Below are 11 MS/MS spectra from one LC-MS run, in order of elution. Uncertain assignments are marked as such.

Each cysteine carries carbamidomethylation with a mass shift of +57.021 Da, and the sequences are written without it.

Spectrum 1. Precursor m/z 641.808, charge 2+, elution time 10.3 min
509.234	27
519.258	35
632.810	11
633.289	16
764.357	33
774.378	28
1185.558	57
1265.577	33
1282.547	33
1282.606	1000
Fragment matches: 519.258 y5, 774.378 y8, 1185.558 y12, 509.234 b5, 764.357 b8, 633.289 parent-NH3^2, 1282.606 parent
Putative IDs:
1) PPNAEPSAPGSMK 90%
Molecular formula: C54H87N15O19S
Cleavages seen: 3 of 12

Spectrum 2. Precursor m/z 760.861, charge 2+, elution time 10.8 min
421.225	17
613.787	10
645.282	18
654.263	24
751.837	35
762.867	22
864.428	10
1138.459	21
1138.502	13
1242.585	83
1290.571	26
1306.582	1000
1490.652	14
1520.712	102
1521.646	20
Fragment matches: 421.225 y3, 864.428 y7, 1138.502 y9, 1306.582 y11, 1242.585 y11-CH4SO, 645.282 y11-NH3^2, 1520.712 parent
Putative IDs:
1) TLPANCQDTVVM(+15.99)R 80%

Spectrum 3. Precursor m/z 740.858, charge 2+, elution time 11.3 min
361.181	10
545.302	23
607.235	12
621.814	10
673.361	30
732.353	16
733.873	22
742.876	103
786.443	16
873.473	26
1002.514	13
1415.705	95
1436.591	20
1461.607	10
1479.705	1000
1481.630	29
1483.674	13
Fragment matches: 361.181 y3, 545.302 y5, 673.361 y6, 786.443 y7, 873.473 y8, 1002.514 y9, 607.235 b5, 1479.705 parent
Putative IDs:
1) SKDM(+15.99)ESIQAIADR via the M+1 peak 90%
Molecular formula: C59H102N18O24S
Cleavages seen: 6 of 12

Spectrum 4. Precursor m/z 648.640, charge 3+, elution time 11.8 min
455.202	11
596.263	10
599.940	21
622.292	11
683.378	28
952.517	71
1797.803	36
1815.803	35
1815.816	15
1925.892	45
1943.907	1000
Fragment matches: 455.202 y8^2, 1797.803 b17, 622.292 b6-NH3, 1943.907 parent
Putative IDs:
1) RGPQAEAPVEEGPQLAEK with a calcium ion in place of two protons (+37.947 Da); the site is not settled 35%

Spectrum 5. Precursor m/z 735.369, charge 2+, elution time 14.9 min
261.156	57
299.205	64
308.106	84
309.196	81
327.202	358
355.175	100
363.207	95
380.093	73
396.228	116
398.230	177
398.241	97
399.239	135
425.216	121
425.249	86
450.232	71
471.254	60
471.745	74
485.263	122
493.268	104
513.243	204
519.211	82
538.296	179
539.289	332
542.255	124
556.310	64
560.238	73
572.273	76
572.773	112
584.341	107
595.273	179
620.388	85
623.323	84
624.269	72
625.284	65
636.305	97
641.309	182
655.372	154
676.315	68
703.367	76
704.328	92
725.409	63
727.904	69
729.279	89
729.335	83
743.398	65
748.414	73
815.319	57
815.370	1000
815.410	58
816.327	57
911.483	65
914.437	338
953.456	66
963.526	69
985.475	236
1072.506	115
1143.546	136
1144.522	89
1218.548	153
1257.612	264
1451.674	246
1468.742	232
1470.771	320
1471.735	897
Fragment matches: 513.243 y4, 641.309 y5, 815.370 y7, 914.437 y8, 985.475 y9, 1072.506 y10, 1143.546 y11, 572.273 y11^2, 327.202 b3, 398.241 b4, 485.263 b5, 556.310 b6, 655.372 b7, 624.269 y5-NH3, 309.196 b3-H2O, 538.296 b6-H2O, 539.289 b6-NH3, 299.205 a3
Putative IDs:
1) NVIASAVSSQPHPY 99%
Molecular formula: C65H100N18O21
Cleavages seen: 7 of 13

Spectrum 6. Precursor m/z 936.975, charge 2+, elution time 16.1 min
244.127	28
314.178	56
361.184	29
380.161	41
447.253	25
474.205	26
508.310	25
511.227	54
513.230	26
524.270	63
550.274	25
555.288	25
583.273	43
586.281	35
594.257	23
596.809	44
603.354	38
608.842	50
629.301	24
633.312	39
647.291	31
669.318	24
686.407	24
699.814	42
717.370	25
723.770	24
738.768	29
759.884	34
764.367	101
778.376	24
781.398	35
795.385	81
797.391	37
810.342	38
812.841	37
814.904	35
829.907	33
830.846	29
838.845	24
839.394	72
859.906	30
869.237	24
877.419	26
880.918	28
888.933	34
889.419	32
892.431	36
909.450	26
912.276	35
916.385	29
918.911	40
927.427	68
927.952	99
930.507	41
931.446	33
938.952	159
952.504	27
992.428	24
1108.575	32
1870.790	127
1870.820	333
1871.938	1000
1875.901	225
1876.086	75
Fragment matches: 764.367 y8, 511.227 b4, 795.385 b7, 1108.575 b10, 877.419 b8-NH3, 797.391 b16-NH3^2, 927.952 parent-NH3^2, 1871.938 parent
Putative IDs:
1) MLHEANVVITPGSGFGSR via the M+1 peak 35%

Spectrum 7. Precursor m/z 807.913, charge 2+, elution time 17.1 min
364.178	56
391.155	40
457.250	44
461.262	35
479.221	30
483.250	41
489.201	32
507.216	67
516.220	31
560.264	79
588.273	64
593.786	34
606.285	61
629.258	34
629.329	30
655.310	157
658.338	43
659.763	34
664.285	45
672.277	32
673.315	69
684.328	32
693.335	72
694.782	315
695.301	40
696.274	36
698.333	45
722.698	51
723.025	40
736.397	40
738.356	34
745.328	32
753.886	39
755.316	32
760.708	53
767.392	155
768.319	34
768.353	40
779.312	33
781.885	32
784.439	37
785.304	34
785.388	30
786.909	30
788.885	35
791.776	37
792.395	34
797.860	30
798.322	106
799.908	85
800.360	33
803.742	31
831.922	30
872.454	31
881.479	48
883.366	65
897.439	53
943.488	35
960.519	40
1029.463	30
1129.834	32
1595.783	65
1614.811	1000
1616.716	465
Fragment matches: 457.250 y4, 655.310 y6, 881.479 y8, 507.216 b5, 606.285 b6, 960.519 b9, 489.201 b5-H2O, 588.273 b6-H2O, 943.488 b9-NH3, 479.221 a5, 1614.811 parent
Putative IDs:
1) AGSQYVQLLDT(-18.01)PANR 25%
2) AGSQYVQLLD(-18.01)TPANR 15%
The fragments leave the site open.

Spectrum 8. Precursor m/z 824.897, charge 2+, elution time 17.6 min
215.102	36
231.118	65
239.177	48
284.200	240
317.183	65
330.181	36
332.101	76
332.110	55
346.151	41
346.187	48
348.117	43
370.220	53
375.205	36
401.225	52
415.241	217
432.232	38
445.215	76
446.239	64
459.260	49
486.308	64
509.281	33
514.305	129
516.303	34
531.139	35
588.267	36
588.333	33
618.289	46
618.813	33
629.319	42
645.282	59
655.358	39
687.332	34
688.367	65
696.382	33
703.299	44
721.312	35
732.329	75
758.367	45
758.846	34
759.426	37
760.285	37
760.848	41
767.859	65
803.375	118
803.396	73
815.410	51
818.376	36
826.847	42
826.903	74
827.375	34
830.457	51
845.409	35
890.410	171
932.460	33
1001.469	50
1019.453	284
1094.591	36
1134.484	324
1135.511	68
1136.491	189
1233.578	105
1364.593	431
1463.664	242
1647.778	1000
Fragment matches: 446.239 y4, 688.367 y6, 803.396 y7, 890.410 y8, 1019.453 y9, 1134.484 y10, 1233.578 y11, 1364.593 y12, 1463.664 y13, 732.329 y13^2, 767.859 y14^2, 284.200 b3, 415.241 b4, 514.305 b5, 758.367 b7, 845.409 b8, 1001.469 y9-H2O, 758.846 y14-H2O^2, 486.308 a5, 215.102 internal VD, 231.118 internal VM, 332.110 internal DES, 401.225 internal AVMV, 445.215 internal VMVD
Putative IDs:
1) IAVMVDESDIEEAAR via the M+1 peak 99%
Molecular formula: C68H114N18O27S
Cleavages seen: 10 of 14

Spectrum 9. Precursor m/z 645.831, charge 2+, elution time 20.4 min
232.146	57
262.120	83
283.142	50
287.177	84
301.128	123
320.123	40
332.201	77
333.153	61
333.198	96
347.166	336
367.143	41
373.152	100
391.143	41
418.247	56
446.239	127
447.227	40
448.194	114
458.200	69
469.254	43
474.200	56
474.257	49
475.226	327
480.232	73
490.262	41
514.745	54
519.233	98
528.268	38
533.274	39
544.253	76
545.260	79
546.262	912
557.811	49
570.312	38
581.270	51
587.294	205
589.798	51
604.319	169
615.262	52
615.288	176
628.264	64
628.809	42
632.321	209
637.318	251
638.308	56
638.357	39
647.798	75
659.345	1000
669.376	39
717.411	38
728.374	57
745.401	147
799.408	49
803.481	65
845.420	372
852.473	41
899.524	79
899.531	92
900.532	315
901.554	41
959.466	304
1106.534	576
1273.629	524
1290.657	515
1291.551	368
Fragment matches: 347.166 y3, 475.226 y4, 546.262 y5, 659.345 y6, 845.420 y7, 959.466 y8, 480.232 y8^2, 1106.534 y9, 446.239 b4, 632.321 b5, 745.401 b6, 458.200 y4-NH3, 545.260 y9-NH3^2, 615.288 b5-NH3, 728.374 b6-NH3, 799.408 b7-NH3, 418.247 a4, 604.319 a5, 637.318 parent-NH3^2, 1290.657 parent, 301.128 internal NW, 333.153 internal AFN, 448.194 internal FNW, 519.233 internal AFNW
Putative IDs:
1) LAFNWIAQN(+0.98)GR 95%
Molecular formula: C59H87N17O16
Cleavages seen: 7 of 10

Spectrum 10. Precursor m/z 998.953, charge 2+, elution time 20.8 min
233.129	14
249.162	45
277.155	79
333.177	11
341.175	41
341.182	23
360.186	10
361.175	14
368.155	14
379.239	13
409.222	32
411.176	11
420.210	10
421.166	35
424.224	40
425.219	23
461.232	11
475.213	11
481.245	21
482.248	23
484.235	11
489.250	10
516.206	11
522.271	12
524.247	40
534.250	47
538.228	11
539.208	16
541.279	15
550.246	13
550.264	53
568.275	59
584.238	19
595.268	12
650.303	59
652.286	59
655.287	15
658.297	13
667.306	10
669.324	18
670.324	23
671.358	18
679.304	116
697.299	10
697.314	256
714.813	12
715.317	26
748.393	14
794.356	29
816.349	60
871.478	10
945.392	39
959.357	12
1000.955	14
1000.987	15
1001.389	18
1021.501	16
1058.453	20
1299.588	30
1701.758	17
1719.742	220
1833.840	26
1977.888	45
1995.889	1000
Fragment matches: 409.222 y3, 524.247 y4, 816.349 y6, 945.392 y7, 1299.588 y11, 650.303 y11^2, 714.813 y12^2, 1719.742 y15, 277.155 b2, 424.224 b3, 481.245 b4, 568.275 b5, 697.314 b6, 794.356 b7, 1701.758 y15-H2O, 550.264 b5-H2O, 679.304 b6-H2O, 249.162 a2, 669.324 a6, 1995.889 parent, 670.324 a6 13C, 715.317 y12^2 13C
Putative IDs:
1) YLFGSEPGSLEYEDSFR via the M+1 peak 99%
Molecular formula: C91H126N20O31
Cleavages seen: 10 of 16

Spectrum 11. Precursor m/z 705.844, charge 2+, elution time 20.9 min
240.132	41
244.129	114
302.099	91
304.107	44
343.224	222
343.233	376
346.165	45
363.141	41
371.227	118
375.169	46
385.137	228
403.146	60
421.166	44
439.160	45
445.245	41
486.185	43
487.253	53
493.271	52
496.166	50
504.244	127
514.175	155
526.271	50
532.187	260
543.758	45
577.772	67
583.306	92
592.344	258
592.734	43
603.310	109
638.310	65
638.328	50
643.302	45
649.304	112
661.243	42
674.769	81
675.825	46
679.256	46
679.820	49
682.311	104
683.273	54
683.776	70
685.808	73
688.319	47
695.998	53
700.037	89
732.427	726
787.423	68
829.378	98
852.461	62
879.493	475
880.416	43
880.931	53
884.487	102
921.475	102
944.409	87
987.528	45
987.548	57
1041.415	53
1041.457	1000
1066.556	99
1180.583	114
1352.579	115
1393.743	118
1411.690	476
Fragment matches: 732.427 y6, 879.493 y7, 1180.583 y10, 403.146 b4, 532.187 b5, 679.256 b6, 385.137 b4-H2O, 514.175 b5-H2O, 661.243 b6-H2O, 302.099 internal N(+0.98)GE, 487.253 internal PEFL
Putative IDs:
1) ETN(+0.98)GEFPEFLVK 65%

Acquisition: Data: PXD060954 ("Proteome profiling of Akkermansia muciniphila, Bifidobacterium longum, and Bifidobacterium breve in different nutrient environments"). The specimen is from Akkermansia muciniphila ATCC BAA-835. The study asks how glycans shape growth and protein expression of Akkermansia muciniphila, Bifidobacterium breve and Bifidobacterium longum in monoculture and pairwise co-culture. Cultures were grown anaerobically for 24 h in BHI base medium alone or with glucose + N-acetylglucosamine, mucin or arabinoxylan, with three biological replicates each, and analysed by label-free proteomics. The sample: strain: ATCC BAA-835; treatment: monoculture; medium: BHI base medium; material: cell pellet; time: 24 h. Proteins were subjected to digestion with trypsin. Tandem mass spectra were obtained on timsTOF Pro.